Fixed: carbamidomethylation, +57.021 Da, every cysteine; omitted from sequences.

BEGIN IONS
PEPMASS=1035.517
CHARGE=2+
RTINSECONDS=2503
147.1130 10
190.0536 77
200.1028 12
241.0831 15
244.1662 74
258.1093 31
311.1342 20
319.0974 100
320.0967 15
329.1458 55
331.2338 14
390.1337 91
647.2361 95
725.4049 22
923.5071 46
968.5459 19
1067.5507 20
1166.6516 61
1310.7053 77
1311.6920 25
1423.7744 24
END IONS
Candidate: (ac)-M(ox)EAQELGSPTPTYHLLPK (secure)
Formula: C92H144N22O30S; Monoisotopic mass: 2069.0139 Da; Residues the ladder does not order: Q4-E5, G7-S8, P9-T10, P11-L16
Fragment ions:
147.11 y1
190.05 b1
200.10 int. AQ
244.17 y2
258.11 int. QE
311.13 int. EAQ-18
319.10 b2
329.15 int. EAQ
390.13 b3
647.24 b5
968.55 y8
1166.65 y10
1310.71 y12

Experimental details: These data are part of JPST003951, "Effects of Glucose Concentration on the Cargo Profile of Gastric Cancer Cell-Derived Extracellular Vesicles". The biological source of the sample is Mus musculus. The study asks how glucose availability shapes the cargo of extracellular vesicles released by gastric cancer cells. GAN-KP mouse gastric cancer cells were cultured in normal glucose, high glucose or long-term high glucose (a model of chronic diabetes), and EVs from the conditioned media were profiled by proteomics and transcriptomics. Sample conditions: strain: GAN-KP gastric cancer cells; material: extracellular vesicles from conditioned medium. enzyme=trypsin. The mass spectrometer used for acquisition was Q Exactive.